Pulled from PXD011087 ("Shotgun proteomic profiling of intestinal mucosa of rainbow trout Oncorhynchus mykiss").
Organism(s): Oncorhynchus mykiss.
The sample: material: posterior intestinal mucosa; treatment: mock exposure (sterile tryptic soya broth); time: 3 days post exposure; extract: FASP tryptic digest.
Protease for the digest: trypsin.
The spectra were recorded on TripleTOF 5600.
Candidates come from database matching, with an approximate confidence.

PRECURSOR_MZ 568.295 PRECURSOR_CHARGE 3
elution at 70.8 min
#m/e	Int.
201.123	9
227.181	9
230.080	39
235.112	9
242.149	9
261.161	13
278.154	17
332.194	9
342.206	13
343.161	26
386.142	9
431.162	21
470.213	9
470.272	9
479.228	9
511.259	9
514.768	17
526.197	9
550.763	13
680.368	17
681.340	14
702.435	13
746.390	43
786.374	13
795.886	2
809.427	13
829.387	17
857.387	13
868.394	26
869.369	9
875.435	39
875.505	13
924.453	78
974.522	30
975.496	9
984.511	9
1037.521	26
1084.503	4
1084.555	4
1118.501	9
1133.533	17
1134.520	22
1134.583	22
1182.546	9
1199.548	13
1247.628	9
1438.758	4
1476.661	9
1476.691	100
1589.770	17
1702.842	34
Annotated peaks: y2 = 278.154 | y6 = 746.390 | y7 = 875.435 | y8 = 974.522 | y10 = 1247.628 | y11++ = 681.340 | y12 = 1476.691 | y13 = 1589.770 | b3 = 342.206 | y4-NH3 = 479.228 | y13-H2O++ = 786.374 | internal IDN = 343.161
Top candidate: IIDNLC[Carbamidomethyl]VEHLFAMK 99%
Modifications: carbamidomethylation on C6; Molecular formula: C76H123N19O21S2; Calculated mass: 1701.8582 Da; Share of listed intensity explained: 36%; Backbone bonds with an ion: 8 of 13; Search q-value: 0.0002